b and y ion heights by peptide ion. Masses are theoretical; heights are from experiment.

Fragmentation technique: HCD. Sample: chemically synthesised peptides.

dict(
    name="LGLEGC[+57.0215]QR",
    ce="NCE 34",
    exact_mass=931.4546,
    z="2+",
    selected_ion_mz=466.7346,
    mzs=np.array([171.113, 175.119, 284.197, 303.178, 381.682, 463.208, 520.230, 649.272, 762.356, 819.378]),
    intensities=np.array([18, 19, 5, 5, 2, 6, 81, 86, 26, 100]),
    ann=["b2", "y1", "b3", "y2", "y6++", "y3", "y4", "y5", "y6", "y7"]
)

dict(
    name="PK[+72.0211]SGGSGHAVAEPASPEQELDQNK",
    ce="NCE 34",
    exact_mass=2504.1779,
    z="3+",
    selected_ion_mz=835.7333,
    mzs=np.array([147.113, 261.156, 298.176, 389.214, 390.685, 426.204, 475.738, 504.241, 511.257, 550.765, 575.778, 617.325, 746.368, 780.363, 851.401, 874.427, 950.469, 1021.506, 1100.522, 1104.512, 1150.549, 1187.554, 1258.591, 1355.644, 1555.724]),
    intensities=np.array([12, 7, 20, 8, 100, 97, 55, 11, 42, 10, 27, 11, 8, 10, 13, 8, 17, 7, 38, 7, 29, 18, 11, 42, 12]),
    ann=["y1", "y2", "b2", "y3", "b8++", "b9++", "b10++", "y4", "b11++", "y9++", "b12++", "y5", "y6", "b8", "b9", "y7", "b10", "b11", "y9", "y22++", "b12", "y10", "y11", "y12", "y14"]
)

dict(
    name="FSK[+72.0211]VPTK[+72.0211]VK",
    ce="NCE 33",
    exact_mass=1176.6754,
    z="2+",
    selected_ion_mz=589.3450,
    mzs=np.array([147.113, 235.108, 246.181, 322.703, 372.237, 435.224, 446.297, 472.295, 515.811, 516.292, 534.292, 547.345, 644.398, 743.466, 943.582, 1030.614]),
    intensities=np.array([4, 3, 2, 2, 1, 20, 7, 1, 1, 6, 3, 5, 100, 29, 9, 7]),
    ann=["y1", "b2", "y2", "y5++", "y6++", "b3", "y3", "y7++", "y8++", "b8++", "b4", "y4", "y5", "y6", "y7", "y8"]
)

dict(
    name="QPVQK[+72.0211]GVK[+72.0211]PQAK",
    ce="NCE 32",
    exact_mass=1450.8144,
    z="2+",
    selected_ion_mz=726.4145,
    mzs=np.array([147.113, 218.150, 226.119, 325.187, 443.261, 453.246, 564.325, 643.377, 653.362, 662.385, 710.383, 742.446, 799.467, 809.452, 999.583, 1106.620, 1127.642, 1226.710]),
    intensities=np.array([26, 21, 24, 22, 100, 9, 3, 19, 11, 7, 5, 4, 54, 1, 31, 2, 10, 14]),
    ann=["y1", "y2", "b2", "b3", "y4", "b4", "y9++", "y5", "b5", "y11++", "b6", "y6", "y7", "b7", "y8", "b9", "y9", "y10"]
)

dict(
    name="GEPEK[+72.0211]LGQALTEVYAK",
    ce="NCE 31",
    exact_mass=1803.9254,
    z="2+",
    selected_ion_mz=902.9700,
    mzs=np.array([147.113, 187.071, 218.150, 284.124, 381.213, 413.167, 456.227, 480.282, 609.324, 613.283, 696.890, 710.372, 726.367, 783.388, 809.938, 823.456, 894.493, 911.447, 982.484, 1022.552, 1079.573, 1095.568, 1192.657, 1196.616, 1392.773, 1521.816]),
    intensities=np.array([32, 15, 31, 14, 59, 10, 7, 24, 14, 32, 5, 18, 21, 2, 73, 17, 48, 1, 7, 15, 100, 3, 52, 1, 9, 1]),
    ann=["y1", "b2", "y2", "b3", "y3", "b4", "b8++", "y4", "y5", "b5", "y12++", "y6", "b6", "b7", "y14++", "y7", "y8", "b8", "b9", "y9", "y10", "b10", "y11", "b11", "y12", "y13"]
)

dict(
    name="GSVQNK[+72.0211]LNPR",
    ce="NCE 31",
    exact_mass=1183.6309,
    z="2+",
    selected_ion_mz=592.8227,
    mzs=np.array([145.061, 175.119, 244.129, 272.172, 350.211, 372.188, 386.215, 407.233, 471.262, 486.231, 499.299, 520.796, 686.347, 699.415, 799.431, 813.458, 941.516, 1040.585]),
    intensities=np.array([12, 32, 12, 100, 6, 7, 52, 1, 11, 11, 55, 5, 4, 19, 1, 72, 50, 1]),
    ann=["b2", "y1", "b3", "y2", "y5++", "b4", "y3", "y6++", "y7++", "b5", "y4", "y8++", "b6", "y5", "b7", "y6", "y7", "y8"]
)

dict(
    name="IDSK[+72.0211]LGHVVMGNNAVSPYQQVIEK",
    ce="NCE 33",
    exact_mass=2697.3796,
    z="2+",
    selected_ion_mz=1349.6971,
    mzs=np.array([389.239, 488.308, 823.431, 847.930, 922.499, 1004.541, 1021.568, 1091.573, 1152.608, 1261.679, 1508.753, 1607.821, 1677.827, 1694.853]),
    intensities=np.array([38, 41, 92, 35, 100, 69, 72, 81, 65, 31, 38, 43, 62, 50]),
    ann=["y3", "y4", "b7", "b16++", "b8", "y8", "b9", "y9", "b10", "y11", "b14", "b15", "y15", "b16"]
)

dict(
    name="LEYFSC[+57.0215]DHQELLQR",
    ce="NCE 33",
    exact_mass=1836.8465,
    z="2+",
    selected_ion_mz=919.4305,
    mzs=np.array([175.119, 243.134, 303.178, 406.197, 416.262, 462.257, 519.770, 529.346, 553.266, 599.785, 643.301, 658.388, 716.836, 786.447, 798.367, 923.506, 1038.533, 1180.473, 1198.563, 1285.595, 1309.515, 1422.599, 1432.664, 1535.683, 1595.727]),
    intensities=np.array([49, 100, 17, 37, 30, 12, 10, 36, 5, 11, 50, 43, 50, 52, 43, 70, 42, 12, 37, 95, 12, 6, 49, 5, 15]),
    ann=["y1", "b2", "y2", "b3", "y3", "y7++", "y8++", "y4", "b4", "y9++", "y10++", "y5", "y11++", "y6", "y12++", "y7", "y8", "b9", "y9", "y10", "b10", "b11", "y11", "b12", "y12"]
)

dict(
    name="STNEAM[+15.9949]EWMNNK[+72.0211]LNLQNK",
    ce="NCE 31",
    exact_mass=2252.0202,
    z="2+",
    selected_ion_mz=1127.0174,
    mzs=np.array([147.113, 189.087, 261.156, 303.130, 389.214, 432.173, 502.298, 503.210, 579.317, 616.341, 650.245, 729.425, 779.288, 875.916, 929.541, 965.367, 1032.978, 1043.584, 1096.407, 1157.627, 1288.668, 1474.747, 1603.790, 1750.825, 1751.736, 1864.820]),
    intensities=np.array([62, 11, 56, 12, 66, 38, 76, 4, 7, 100, 13, 36, 29, 4, 36, 21, 8, 24, 11, 33, 62, 20, 5, 5, 4, 5]),
    ann=["y1", "b2", "y2", "b3", "y3", "b4", "y4", "b5", "y9++", "y5", "b6", "y6", "b7", "y13++", "y7", "b8", "y16++", "y8", "b9", "y9", "y10", "y11", "y12", "y13", "b14", "b15"]
)

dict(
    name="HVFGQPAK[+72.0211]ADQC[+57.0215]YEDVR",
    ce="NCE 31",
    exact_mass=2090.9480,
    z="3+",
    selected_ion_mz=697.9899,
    mzs=np.array([175.119, 195.111, 237.135, 274.187, 285.145, 333.672, 341.164, 384.203, 389.214, 441.224, 469.248, 504.767, 518.257, 562.280, 569.283, 626.309, 666.336, 681.320, 737.373, 937.489, 977.952, 1008.526, 1123.553, 1251.612]),
    intensities=np.array([27, 1, 25, 76, 5, 10, 3, 8, 17, 5, 8, 4, 15, 1, 100, 1, 2, 26, 31, 15, 1, 5, 3, 1]),
    ann=["y1", "y3++", "b2", "y2", "b5++", "b6++", "y5++", "b3", "y3", "b4", "b8++", "b9++", "y4", "b10++", "b5", "b11++", "b6", "y5", "b7", "b8", "y16++", "b9", "b10", "b11"]
)

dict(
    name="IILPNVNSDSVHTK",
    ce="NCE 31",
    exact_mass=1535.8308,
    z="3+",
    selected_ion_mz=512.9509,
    mzs=np.array([147.113, 227.175, 248.160, 340.259, 343.677, 385.219, 437.312, 550.770, 551.355, 571.320, 599.297, 645.346, 650.424, 655.839, 686.347, 773.379, 887.422, 986.490, 1100.533, 1197.586]),
    intensities=np.array([41, 100, 18, 10, 4, 19, 3, 10, 3, 16, 65, 2, 4, 30, 20, 27, 46, 12, 15, 6]),
    ann=["y1", "b2", "y2", "b3", "y6++", "y3", "b4", "y10++", "b5", "y5", "y11++", "b12++", "b6", "y12++", "y6", "y7", "y8", "y9", "y10", "y11"]
)

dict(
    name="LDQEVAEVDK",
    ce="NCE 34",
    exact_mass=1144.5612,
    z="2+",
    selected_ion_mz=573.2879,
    mzs=np.array([147.113, 229.118, 262.140, 330.682, 357.177, 361.208, 486.219, 490.251, 561.288, 660.356, 789.399, 917.457, 1032.484]),
    intensities=np.array([26, 100, 28, 2, 14, 24, 8, 17, 49, 39, 33, 87, 30]),
    ann=["y1", "b2", "y2", "y6++", "b3", "y3", "b4", "y4", "y5", "y6", "y7", "y8", "y9"]
)